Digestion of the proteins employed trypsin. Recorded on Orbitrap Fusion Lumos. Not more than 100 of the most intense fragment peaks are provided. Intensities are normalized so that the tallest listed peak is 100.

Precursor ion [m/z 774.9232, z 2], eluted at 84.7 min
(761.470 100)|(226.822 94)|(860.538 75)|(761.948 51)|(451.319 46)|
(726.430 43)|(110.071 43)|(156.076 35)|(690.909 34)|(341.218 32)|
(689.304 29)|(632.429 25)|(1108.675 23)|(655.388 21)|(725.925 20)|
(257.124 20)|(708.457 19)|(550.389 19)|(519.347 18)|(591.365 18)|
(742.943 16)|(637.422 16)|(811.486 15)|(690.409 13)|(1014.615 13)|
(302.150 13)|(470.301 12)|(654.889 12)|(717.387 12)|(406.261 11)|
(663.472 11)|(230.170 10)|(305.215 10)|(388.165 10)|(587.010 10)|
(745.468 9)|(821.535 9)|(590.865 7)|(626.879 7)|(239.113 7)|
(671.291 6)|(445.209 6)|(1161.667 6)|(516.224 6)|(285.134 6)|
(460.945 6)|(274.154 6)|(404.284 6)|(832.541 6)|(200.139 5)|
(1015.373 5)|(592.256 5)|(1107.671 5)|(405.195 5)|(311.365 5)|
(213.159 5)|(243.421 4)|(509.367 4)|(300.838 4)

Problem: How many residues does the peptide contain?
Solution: Peptide length = 11 residues.

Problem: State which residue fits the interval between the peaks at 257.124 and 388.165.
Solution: A gap of 131.041 fits methionine (M), residue mass 131.040.

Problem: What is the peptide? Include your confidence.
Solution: [+304.2071]-TLIEVPGFMTH, confident

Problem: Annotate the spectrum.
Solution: 110.07 = imm. H; 156.08 = y1+; 239.11 = y2-H2O+; 257.12 = y2+; 302.15 = int(PGF); 305.22 = cleaved tag; 388.17 = y3+; 406.26 = b1+; 519.35 = b2+; 592.26 = y5+; 632.43 = b3+; 671.29 = y6-H2O+; 689.30 = y6+; 761.47 = b4+; 832.54 = a5+; 860.54 = b5+; 1014.62 = b7+; 1161.67 = b8+

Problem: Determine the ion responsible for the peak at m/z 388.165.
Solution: Assignment for m/z 388.165: y3+, i.e. the last 3 residues (MTH), charge 1+.

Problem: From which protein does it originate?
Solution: Cys/Met metabolism lyase (PLP-dependent) (Bd1386, Q6MN74), residues 375 to 385.